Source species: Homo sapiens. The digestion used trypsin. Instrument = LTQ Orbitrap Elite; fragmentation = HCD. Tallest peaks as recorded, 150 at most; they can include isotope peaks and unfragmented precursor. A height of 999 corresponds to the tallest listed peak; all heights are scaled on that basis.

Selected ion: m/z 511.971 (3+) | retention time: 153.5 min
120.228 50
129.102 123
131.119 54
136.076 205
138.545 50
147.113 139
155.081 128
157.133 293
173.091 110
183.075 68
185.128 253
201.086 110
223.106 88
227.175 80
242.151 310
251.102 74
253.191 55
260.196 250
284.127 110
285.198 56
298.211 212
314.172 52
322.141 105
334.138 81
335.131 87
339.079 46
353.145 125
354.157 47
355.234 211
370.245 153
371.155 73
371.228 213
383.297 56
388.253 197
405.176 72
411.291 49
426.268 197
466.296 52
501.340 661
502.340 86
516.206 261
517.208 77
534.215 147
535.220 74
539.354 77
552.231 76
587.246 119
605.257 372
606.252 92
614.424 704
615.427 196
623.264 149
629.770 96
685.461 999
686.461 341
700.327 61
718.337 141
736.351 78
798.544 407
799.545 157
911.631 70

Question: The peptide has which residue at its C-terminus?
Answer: K = lysine.

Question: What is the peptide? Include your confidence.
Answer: EATSYALLALLQLK (prob. 90%)

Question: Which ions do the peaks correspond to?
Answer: 147.113 [y1] | 260.196 [y2] | 388.253 [y3] | 501.340 [y4] | 614.424 [y5] | 685.461 [y6] | 798.544 [y7] | 911.631 [y8] | 201.086 [b2] | 552.231 [b5] | 623.264 [b6] | 736.351 [b7] | 129.102 [y1-H2O] | 370.245 [y3-H2O] | 371.228 [y3-NH3] | 183.075 [b2-H2O] | 284.127 [b3-H2O] | 371.155 [b4-H2O] | 534.215 [b5-H2O] | 605.257 [b6-H2O] | 718.337 [b7-H2O] | 173.091 [a2] | 157.133 [int(AL-CO)] | 185.128 [int(AL)] | 223.106 [int(SY-CO)] | 227.175 [int(LL)] | 242.151 [int(LQ)] | 251.102 [int(SY)] | 298.211 [int(ALL)] | 322.141 [int(SYA)] | 355.234 [int(LLQ)] | 426.268 [int(ALLQ)] | 136.076 [imm Y] | 502.340 [y4+i] | 535.220 [b5-H2O+i] | 615.427 [y5+i] | 686.461 [y6+i] | 799.545 [y7+i]

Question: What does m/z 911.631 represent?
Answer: The signal at m/z 911.631 is annotated y8: the last 8 residues (LLALLQLK), charge 1+.

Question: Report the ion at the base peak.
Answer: You are looking at y6 at m/z 685.461, which corresponds to the last 6 residues (ALLQLK), charge 1+.

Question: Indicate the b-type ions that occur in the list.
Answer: b2, b5, b6 and b7.

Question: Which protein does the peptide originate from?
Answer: Complement C3 (C3, P01024), residues 1231 to 1244.